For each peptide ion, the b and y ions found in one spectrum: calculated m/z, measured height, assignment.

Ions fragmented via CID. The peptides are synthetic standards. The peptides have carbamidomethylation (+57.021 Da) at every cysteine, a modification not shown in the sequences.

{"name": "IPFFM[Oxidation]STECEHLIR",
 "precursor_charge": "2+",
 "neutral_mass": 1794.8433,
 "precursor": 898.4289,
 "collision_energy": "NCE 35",
 "data": [[841.887, 999, "y13(2+)"], [1144.542, 420, "y9"], [793.361, 337, "y12(2+)"], [827.419, 239, "y6"], [1057.510, 204, "y8"], [538.346, 199, "y4"], [1291.577, 169, "y10"], [1621.739, 154, "b13"], [719.826, 141, "y11(2+)"], [956.462, 123, "y7"], [1585.714, 121, "y12"], [1438.645, 91, "y11"], [401.287, 78, "y3"], [1508.655, 77, "b12"], [652.316, 77, "b5"], [667.389, 74, "y5"], [1258.512, 70, "b10"], [1395.571, 62, "b11"], [646.292, 60, "y10(2+)"], [811.373, 53, "b13(2+)"], [969.439, 45, "b8"], [288.203, 41, "y2"], [505.281, 39, "b4"], [840.396, 39, "b7"], [358.213, 38, "b3"], [572.774, 32, "y9(2+)"], [739.348, 32, "b6"], [1129.469, 27, "b9"], [698.289, 22, "b11(2+)"], [529.258, 22, "y8(2+)"], [754.831, 17, "b12(2+)"], [478.735, 12, "y7(2+)"], [1682.766, 2, "y13"]]}

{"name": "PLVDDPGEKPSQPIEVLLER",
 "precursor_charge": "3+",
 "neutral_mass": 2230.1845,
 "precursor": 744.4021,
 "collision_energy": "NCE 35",
 "data": [[846.470, 999, "y15(2+)"], [961.497, 212, "y17(2+)"], [540.266, 207, "b5"], [968.578, 166, "y8"], [903.983, 123, "y16(2+)"], [1280.721, 74, "y11"], [758.441, 65, "y6"], [425.239, 52, "b4"], [823.383, 52, "b8"], [704.912, 46, "y12(2+)"], [640.864, 43, "y11(2+)"], [629.398, 34, "y5"], [484.792, 34, "y8(2+)"], [310.213, 28, "b3"], [1263.622, 27, "b12"], [951.478, 24, "b9"], [530.330, 22, "y4"], [632.314, 20, "b12(2+)"], [797.944, 20, "y14(2+)"], [871.525, 18, "y7"], [801.904, 14, "b15(2+)"], [417.246, 13, "y3"], [680.841, 10, "b13(2+)"], [211.144, 10, "b2"], [694.341, 9, "b7"], [851.438, 8, "b16(2+)"], [769.433, 7, "y13(2+)"], [1183.668, 7, "y10"], [637.319, 7, "b6"], [1135.563, 6, "b11"], [1096.636, 6, "y9"], [907.980, 5, "b17(2+)"], [304.162, 4, "y2"], [1029.044, 4, "b19(2+)"], [524.769, 4, "b10(2+)"], [568.285, 4, "b11(2+)"], [1408.816, 3, "y12"], [964.522, 3, "b18(2+)"], [548.822, 2, "y9(2+)"], [592.338, 2, "y10(2+)"], [476.243, 2, "b9(2+)"], [1048.531, 2, "b10"], [1473.758, 2, "b14"], [436.266, 1, "y7(2+)"], [315.203, 1, "y5(2+)"], [737.383, 1, "b14(2+)"], [1360.674, 1, "b13"], [1594.880, 1, "y14"], [1602.801, 1, "b15"]]}

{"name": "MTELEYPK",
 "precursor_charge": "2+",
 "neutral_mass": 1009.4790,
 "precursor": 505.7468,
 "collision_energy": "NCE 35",
 "data": [[778.398, 999, "y6"], [879.446, 522, "y7"], [649.356, 289, "y5"], [233.095, 248, "b2"], [407.229, 230, "y3"], [536.271, 205, "y4"], [475.222, 131, "b4"], [244.166, 101, "y2"], [604.265, 98, "b5"], [362.138, 79, "b3"], [767.328, 68, "b6"], [440.227, 64, "y7(2+)"], [864.381, 21, "b7"], [389.703, 13, "y6(2+)"], [147.113, 4, "y1"], [325.181, 1, "y5(2+)"]]}

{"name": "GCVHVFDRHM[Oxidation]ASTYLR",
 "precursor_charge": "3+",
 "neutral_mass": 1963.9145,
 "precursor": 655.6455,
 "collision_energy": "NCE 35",
 "data": [[706.841, 999, "y11(2+)"], [707.311, 999, "b12(2+)"], [756.375, 692, "y12(2+)"], [628.277, 671, "b10(2+)"], [824.904, 666, "y13(2+)"], [575.793, 519, "y9(2+)"], [639.346, 512, "y5"], [553.255, 379, "b5"], [633.306, 344, "y10(2+)"], [839.367, 307, "b14(2+)"], [874.438, 254, "y14(2+)"], [815.350, 224, "b7"], [454.187, 196, "b4"], [710.383, 156, "y6"], [486.229, 121, "b8(2+)"], [497.742, 110, "y8(2+)"], [895.909, 109, "b15(2+)"], [700.324, 71, "b6"], [857.419, 65, "y7"], [429.213, 63, "y7(2+)"], [226.137, 59, "y3(2+)"], [218.059, 49, "b2"], [552.314, 48, "y4"], [317.128, 45, "b3"], [954.454, 35, "y15(2+)"], [408.179, 34, "b7(2+)"], [994.477, 33, "y8"], [277.131, 33, "b5(2+)"], [971.452, 26, "b8"], [1108.510, 22, "b9"], [227.597, 18, "b4(2+)"], [320.177, 17, "y5(2+)"], [451.266, 17, "y3"], [288.203, 15, "y2"], [1150.579, 6, "y9"], [1265.606, 2, "y10"]]}

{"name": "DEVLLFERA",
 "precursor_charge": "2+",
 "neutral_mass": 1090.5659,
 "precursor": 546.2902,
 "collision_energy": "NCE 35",
 "data": [[501.766, 999, "b8(2+)"], [522.267, 635, "y4"], [570.313, 424, "b5"], [635.351, 416, "y5"], [748.435, 369, "y6"], [457.229, 360, "b4"], [344.145, 321, "b3"], [245.077, 237, "b2"], [375.199, 173, "y3"], [847.504, 163, "y7"], [717.382, 141, "b6"], [246.156, 66, "y2"], [846.424, 63, "b7"], [424.255, 26, "y7(2+)"], [488.777, 19, "y8(2+)"], [1002.525, 5, "b8"], [374.721, 3, "y6(2+)"]]}

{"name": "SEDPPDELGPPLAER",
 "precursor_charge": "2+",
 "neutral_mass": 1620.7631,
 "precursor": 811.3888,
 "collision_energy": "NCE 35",
 "data": [[645.838, 999, "y12(2+)"], [739.410, 245, "y7"], [883.368, 180, "b8"], [703.352, 174, "y13(2+)"], [682.388, 150, "y6"], [940.389, 98, "b9"], [852.494, 90, "y8"], [770.284, 54, "b7"], [1193.616, 44, "y11"], [981.536, 34, "y9"], [1447.659, 20, "b14"], [375.199, 19, "y3"], [1247.579, 19, "b12"], [597.312, 15, "y11(2+)"], [1290.669, 14, "y12"], [1318.616, 12, "b13"], [641.241, 12, "b6"], [585.336, 9, "y5"], [304.162, 8, "y2"], [1096.563, 8, "y10"], [767.873, 7, "y14(2+)"], [1037.442, 7, "b10"], [429.162, 6, "b4"], [1405.696, 5, "y13"], [526.214, 5, "b5"], [332.109, 5, "b3"], [488.283, 3, "y4"], [1134.495, 1, "b11"], [370.208, 1, "y7(2+)"], [491.272, 1, "y9(2+)"]]}

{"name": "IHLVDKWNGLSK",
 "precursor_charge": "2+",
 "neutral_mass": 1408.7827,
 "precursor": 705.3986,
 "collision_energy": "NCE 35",
 "data": [[1159.647, 999, "y10"], [648.857, 885, "y11(2+)"], [1046.563, 633, "y9"], [364.234, 574, "b3"], [251.150, 533, "b2"], [832.468, 424, "y7"], [947.495, 420, "y8"], [578.330, 392, "b5"], [580.327, 276, "y10(2+)"], [234.145, 201, "y2"], [1176.652, 168, "b10"], [463.303, 152, "b4"], [632.346, 135, "b11(2+)"], [518.293, 133, "y5"], [404.250, 97, "y4"], [1006.547, 82, "b8"], [892.504, 73, "b7"], [347.229, 65, "y3"], [1263.684, 42, "b11"], [588.830, 35, "b10(2+)"], [1063.568, 28, "b9"], [532.288, 19, "b9(2+)"], [474.251, 12, "y8(2+)"], [1296.706, 2, "y11"]]}

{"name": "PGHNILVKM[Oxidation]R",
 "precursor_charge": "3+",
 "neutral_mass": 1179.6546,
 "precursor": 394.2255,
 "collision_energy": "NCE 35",
 "data": [[542.308, 999, "y9(2+)"], [388.247, 973, "y6(2+)"], [513.797, 806, "y8(2+)"], [549.318, 402, "y4"], [322.154, 304, "y2"], [519.267, 303, "b5"], [450.249, 236, "y3"], [316.679, 211, "b6(2+)"], [260.137, 185, "b5(2+)"], [331.705, 182, "y5(2+)"], [445.268, 148, "y7(2+)"], [662.402, 144, "y5"], [175.119, 132, "y1"], [406.183, 121, "b4"], [155.081, 112, "b2"], [632.352, 96, "b6"], [366.214, 95, "b7(2+)"], [275.163, 94, "y4(2+)"], [225.628, 66, "y3(2+)"], [430.261, 43, "b8(2+)"], [292.140, 37, "b3"], [731.420, 23, "b7"], [775.486, 23, "y6"], [203.595, 17, "b4(2+)"], [859.515, 5, "b8"]]}

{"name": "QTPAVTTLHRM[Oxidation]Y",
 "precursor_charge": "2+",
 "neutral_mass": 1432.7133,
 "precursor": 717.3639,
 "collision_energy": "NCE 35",
 "data": [[699.367, 999, "b7"], [602.811, 807, "y10(2+)"], [937.456, 180, "y7"], [1204.614, 165, "y10"], [622.277, 116, "y4"], [485.218, 92, "y3"], [836.408, 74, "y6"], [626.827, 61, "b11(2+)"], [735.361, 56, "y5"], [653.335, 50, "y11(2+)"], [475.259, 43, "b9(2+)"], [949.510, 35, "b9"], [598.320, 31, "b6"], [1036.524, 28, "y8"], [497.272, 27, "b5"], [329.117, 24, "y2"], [518.766, 22, "y8(2+)"], [1105.611, 22, "b10"], [469.232, 22, "y7(2+)"], [553.309, 16, "b10(2+)"], [398.203, 16, "b4"], [812.451, 14, "b8"], [554.284, 13, "y9(2+)"], [230.114, 10, "b2"], [1107.562, 5, "y9"], [327.166, 4, "b3"], [1252.647, 1, "b11"]]}

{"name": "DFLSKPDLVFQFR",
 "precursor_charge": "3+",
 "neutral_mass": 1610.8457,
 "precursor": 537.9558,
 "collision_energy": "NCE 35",
 "data": [[675.382, 999, "y11(2+)"], [597.314, 367, "y4"], [618.840, 217, "y10(2+)"], [263.103, 168, "b2"], [299.161, 116, "y4(2+)"], [508.277, 110, "b9(2+)"], [450.246, 93, "y3"], [916.477, 91, "b8"], [376.187, 59, "b3"], [322.187, 51, "y2"], [1015.546, 50, "b9"], [348.695, 41, "y5(2+)"], [458.742, 31, "b8(2+)"], [696.383, 30, "y5"], [575.324, 27, "y9(2+)"], [581.811, 23, "b10(2+)"], [175.119, 17, "y1"], [463.219, 17, "b4"], [645.840, 17, "b11(2+)"], [688.366, 14, "b6"], [591.314, 13, "b5"], [803.393, 6, "b7"], [1021.547, 5, "y8"], [405.237, 3, "y6(2+)"], [719.374, 2, "b12(2+)"], [809.467, 2, "y6"], [1162.614, 1, "b10"], [402.200, 1, "b7(2+)"], [748.917, 1, "y12(2+)"], [296.160, 1, "b5(2+)"], [344.687, 1, "b6(2+)"], [924.494, 1, "y7"], [1290.673, 1, "b11"]]}